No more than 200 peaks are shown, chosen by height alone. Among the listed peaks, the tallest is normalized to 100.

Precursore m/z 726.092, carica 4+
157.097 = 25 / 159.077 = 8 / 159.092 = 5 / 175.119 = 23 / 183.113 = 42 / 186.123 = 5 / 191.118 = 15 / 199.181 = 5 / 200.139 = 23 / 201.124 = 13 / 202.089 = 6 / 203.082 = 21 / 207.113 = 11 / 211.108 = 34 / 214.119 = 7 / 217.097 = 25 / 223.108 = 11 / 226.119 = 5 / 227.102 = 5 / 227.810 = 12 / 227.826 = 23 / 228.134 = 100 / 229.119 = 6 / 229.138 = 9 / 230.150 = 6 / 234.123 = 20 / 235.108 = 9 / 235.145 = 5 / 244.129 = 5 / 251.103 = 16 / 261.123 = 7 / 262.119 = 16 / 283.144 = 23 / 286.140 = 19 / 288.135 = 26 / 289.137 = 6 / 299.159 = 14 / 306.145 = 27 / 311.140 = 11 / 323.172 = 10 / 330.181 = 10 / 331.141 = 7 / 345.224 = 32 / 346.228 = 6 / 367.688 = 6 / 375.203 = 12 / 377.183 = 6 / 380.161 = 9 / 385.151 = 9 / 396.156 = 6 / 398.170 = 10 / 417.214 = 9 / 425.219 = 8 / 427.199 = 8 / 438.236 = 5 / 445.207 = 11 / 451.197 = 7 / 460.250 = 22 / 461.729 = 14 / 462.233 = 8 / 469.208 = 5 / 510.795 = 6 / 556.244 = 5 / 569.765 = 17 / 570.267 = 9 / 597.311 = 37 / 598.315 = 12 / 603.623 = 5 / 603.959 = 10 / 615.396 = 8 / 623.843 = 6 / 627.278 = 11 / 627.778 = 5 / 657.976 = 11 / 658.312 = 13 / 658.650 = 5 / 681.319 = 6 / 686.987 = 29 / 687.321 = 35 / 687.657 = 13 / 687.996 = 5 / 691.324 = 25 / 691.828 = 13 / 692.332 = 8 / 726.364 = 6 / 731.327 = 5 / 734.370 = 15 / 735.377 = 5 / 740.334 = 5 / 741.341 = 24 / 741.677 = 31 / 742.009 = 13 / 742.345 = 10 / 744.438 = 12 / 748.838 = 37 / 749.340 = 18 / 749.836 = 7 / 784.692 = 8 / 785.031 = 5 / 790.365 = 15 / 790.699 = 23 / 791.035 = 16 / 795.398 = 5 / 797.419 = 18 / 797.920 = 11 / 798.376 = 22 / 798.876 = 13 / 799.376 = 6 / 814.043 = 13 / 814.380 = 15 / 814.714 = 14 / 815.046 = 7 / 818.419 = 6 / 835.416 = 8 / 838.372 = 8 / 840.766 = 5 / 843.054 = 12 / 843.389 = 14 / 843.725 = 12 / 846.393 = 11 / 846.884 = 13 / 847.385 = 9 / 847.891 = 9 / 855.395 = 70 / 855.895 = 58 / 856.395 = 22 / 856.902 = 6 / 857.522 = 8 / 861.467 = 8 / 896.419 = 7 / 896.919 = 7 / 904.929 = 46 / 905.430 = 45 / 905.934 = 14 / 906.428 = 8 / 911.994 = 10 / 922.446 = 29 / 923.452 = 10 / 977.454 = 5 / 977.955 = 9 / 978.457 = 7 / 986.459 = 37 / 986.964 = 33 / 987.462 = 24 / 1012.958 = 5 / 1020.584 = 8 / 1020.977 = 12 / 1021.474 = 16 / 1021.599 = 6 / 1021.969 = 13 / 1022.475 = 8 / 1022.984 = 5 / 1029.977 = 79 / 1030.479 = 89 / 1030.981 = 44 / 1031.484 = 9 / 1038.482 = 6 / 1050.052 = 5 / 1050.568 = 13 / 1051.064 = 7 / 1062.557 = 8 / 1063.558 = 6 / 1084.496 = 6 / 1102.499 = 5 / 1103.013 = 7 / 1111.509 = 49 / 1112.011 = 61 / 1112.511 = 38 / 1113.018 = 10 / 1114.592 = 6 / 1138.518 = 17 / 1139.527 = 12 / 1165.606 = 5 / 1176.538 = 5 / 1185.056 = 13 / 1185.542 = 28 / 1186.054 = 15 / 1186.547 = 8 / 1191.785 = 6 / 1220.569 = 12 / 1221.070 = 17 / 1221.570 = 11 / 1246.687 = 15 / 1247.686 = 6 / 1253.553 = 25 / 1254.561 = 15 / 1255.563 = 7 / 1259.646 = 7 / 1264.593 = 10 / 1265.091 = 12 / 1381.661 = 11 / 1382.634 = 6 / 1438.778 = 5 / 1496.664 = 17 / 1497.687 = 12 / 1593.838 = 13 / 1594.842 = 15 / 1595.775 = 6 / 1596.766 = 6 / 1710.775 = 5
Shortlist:
1. LNFSAFYSYVNVDKDTDSTHHDAVR - 99%
Formula: C128H185N35O43 | Monoisotopic mass: 2900.3365 Da | Backbone bonds with an ion: 21 of 24
Peak labels:
159.077  SA internal
175.119  y_1
186.123  VN-CO internal
200.139  a_2
207.113  FS-CO internal
211.108  b_2-NH3
214.119  VN internal
217.097  FS-H2O internal
223.108  YS-CO internal
228.134  b_2
229.138  b_2 13C
234.123  NF-CO internal
235.108  FS internal
244.129  DK internal
251.103  YS internal
262.119  NF internal
283.144  FY-CO internal
286.140  DAV internal
288.135  FSA-H2O internal
289.137  FSA-H2O internal 13C
299.159  y_5^2
306.145  FSA internal
311.140  FY internal
345.224  y_3
346.228  y_3 13C
367.688  y_6^2
375.203  b_3
377.183  YVN internal
380.161  FYS-H2O internal
398.170  FYS internal
445.207  b_4-NH3
460.250  y_4
461.729  y_8^2
462.233  y_8^2 13C
469.208  SAFY internal
569.765  y_10^2
570.267  y_10^2 13C
597.311  y_5
598.315  y_5 13C
603.623  y_16^3
603.959  y_16^3 13C
627.278  y_11^2
627.778  y_11^2 13C
657.976  y_17^3
658.312  y_17^3 13C
658.650  y_17^3 13C2
686.987  y_18^3
687.321  y_18^3 13C
687.657  y_18^3 13C2
687.996  y_18^3 13C3
691.324  y_12^2
691.828  y_12^2 13C
692.332  y_12^2 13C2
734.370  y_6
735.377  y_6 13C
741.341  y_19^3
741.677  y_19^3 13C
742.009  y_19^3 13C2
742.345  y_19^3 13C3
748.838  y_13^2
749.340  y_13^2 13C
749.836  y_13^2 13C2
790.365  y_20^3
790.699  y_20^3 13C
791.035  y_20^3 13C2
798.376  y_14^2
798.876  y_14^2 13C
799.376  y_14^2 13C2
814.043  y_21^3
814.380  y_21^3 13C
814.714  y_21^3 13C2
815.046  y_21^3 13C3
835.416  y_7
843.054  y_22^3
843.389  y_22^3 13C
843.725  y_22^3 13C2
846.393  y_15-H2O^2
846.884  y_15-NH3^2
847.385  y_15-NH3^2 13C
847.891  y_15-NH3^2 13C2
855.395  y_15^2
855.895  y_15^2 13C
856.395  y_15^2 13C2
856.902  y_15^2 13C3
896.419  y_16-NH3^2
896.919  y_16-NH3^2 13C
904.929  y_16^2
905.430  y_16^2 13C
905.934  y_16^2 13C2
906.428  y_16^2 13C3
922.446  y_8
923.452  y_8 13C
977.454  y_17-H2O^2
977.955  y_17-NH3^2
978.457  y_17-NH3^2 13C
986.459  y_17^2
986.964  y_17^2 13C
987.462  y_17^2 13C2
1020.977  y_18-H2O^2
1021.474  y_18-H2O^2 13C
1021.969  y_18-H2O^2 13C2
1022.475  y_18-H2O^2 13C3
1029.977  y_18^2
1030.479  y_18^2 13C
1030.981  y_18^2 13C2
1031.484  y_18^2 13C3
1084.496  b_19^2
1102.499  y_19-H2O^2
1111.509  y_19^2
1112.011  y_19^2 13C
1112.511  y_19^2 13C2
1113.018  y_19^2 13C3
1138.518  y_10
1139.527  y_10 13C
1176.538  y_20-NH3^2
1220.569  y_21^2
1221.070  y_21^2 13C
1221.570  y_21^2 13C2
1253.553  y_11
1254.561  y_11 13C
1255.563  y_11 13C2
1496.664  y_13

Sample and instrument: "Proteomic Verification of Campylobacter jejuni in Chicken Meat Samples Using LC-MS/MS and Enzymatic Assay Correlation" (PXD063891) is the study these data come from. Organism: Campylobacter jejuni. Recorded for this sample: material: bacterial colonies isolated from retail chicken meat; medium: selective agar, microaerobic, 37 °C; extract: whole-cell lysate, in-gel trypsin digest. Proteolytic enzyme: trypsin. These spectra were measured on Orbitrap Exploris 240.